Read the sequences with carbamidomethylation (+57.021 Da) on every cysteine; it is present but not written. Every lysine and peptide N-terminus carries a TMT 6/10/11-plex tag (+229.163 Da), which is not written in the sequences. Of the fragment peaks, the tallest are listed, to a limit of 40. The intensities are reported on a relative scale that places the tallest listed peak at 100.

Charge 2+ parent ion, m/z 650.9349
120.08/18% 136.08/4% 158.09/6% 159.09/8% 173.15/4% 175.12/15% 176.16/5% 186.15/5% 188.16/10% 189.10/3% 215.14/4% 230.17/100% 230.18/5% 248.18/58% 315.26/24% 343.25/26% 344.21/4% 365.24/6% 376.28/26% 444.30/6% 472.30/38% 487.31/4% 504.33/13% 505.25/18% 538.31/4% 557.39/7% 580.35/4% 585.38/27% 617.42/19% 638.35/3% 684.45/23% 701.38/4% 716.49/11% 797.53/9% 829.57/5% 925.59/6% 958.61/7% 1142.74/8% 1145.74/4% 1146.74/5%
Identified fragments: 376.28 y1 +K; 504.33 y2 +Q; 617.42 y3 +L; 716.49 y4 +V; 829.57 y5 +I; 958.61 y6 +E; 343.25 b1 +I; 472.30 b2 +E; 585.38 b3 +I; 684.45 b4 +V; 797.53 b5 +L; 925.59 b6 +Q; 487.31 y2-NH3; 315.26 a1; 444.30 a2; 557.39 a3; 230.17 tag ion
Hits: {"IEIVLQK": 0.99}
Chemical formula: C55[13C]8H111N11[15N]2O15; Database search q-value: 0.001; Taxon: Rattus norvegicus; Observed mass: 1299.855 Da; Stretches of unproven order: none

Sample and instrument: Sample source (organism): Rattus norvegicus. Recorded for this sample: material: whole brain. Enzymatic digestion was performed using trypsin. Instrument used: Orbitrap Fusion. Fragmentation used: HCD.